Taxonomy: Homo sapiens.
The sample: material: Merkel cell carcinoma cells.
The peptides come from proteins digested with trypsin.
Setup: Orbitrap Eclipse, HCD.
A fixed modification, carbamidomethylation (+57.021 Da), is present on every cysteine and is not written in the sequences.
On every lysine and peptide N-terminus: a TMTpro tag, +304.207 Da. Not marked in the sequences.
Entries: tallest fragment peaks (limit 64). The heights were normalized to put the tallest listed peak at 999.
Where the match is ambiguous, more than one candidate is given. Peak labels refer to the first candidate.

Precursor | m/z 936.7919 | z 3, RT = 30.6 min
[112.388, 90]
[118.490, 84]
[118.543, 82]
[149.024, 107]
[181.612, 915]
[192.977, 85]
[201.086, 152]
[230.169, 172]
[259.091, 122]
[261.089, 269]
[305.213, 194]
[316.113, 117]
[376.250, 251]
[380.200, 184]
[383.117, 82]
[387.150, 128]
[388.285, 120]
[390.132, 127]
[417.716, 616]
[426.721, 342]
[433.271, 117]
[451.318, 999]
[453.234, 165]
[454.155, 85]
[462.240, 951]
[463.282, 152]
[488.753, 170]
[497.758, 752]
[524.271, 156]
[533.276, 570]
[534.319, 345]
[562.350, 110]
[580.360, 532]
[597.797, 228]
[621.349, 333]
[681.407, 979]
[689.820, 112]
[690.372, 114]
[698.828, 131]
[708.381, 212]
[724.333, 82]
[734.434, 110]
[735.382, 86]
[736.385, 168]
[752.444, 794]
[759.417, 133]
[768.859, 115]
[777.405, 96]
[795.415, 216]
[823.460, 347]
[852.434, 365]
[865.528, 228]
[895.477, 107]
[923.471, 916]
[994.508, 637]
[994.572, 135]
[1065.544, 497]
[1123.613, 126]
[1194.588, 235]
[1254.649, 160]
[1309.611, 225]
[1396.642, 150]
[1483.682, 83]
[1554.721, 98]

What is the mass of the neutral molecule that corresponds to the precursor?
From (m/z − 1.00728) × 3 we get 2807.354 Da.

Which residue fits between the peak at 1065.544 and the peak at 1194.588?
Measured gap 129.044 versus residue mass 129.043: a match to glutamate (E).

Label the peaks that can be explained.
y1 +K at 451.318, y2 +E at 580.360, y3 +T at 681.407, y4 +A at 752.444, y5 +L at 865.528, y5^2 at 433.271, y6 +E at 994.572, y7 +E at 1123.613, y8 +M at 1254.649, b1 +A at 376.250, b2 +S at 463.282, b3 +A at 534.319, b4 +S at 621.349, b5 +S at 708.381, b6 +S at 795.415, b7 +G at 852.434, b8 +A at 923.471, b9 +A at 994.508, b10 +A at 1065.544, b11 +E at 1194.588, b12 +D at 1309.611, b13 +S at 1396.642, b14 +S at 1483.682, b15 +A at 1554.721, y2-18 at 562.350, y4-18 at 734.434, b5-18 at 690.372, b6-18 at 777.405, a8 at 895.477, internal AE at 201.086, internal EE at 259.091, internal ME at 261.089, internal AED at 316.113, internal AAED at 387.150, internal MEE at 390.132, whole tag at 305.213

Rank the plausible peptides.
{"ASASSSGAAAEDSSAMEELATEK": "almost certain, 99%"}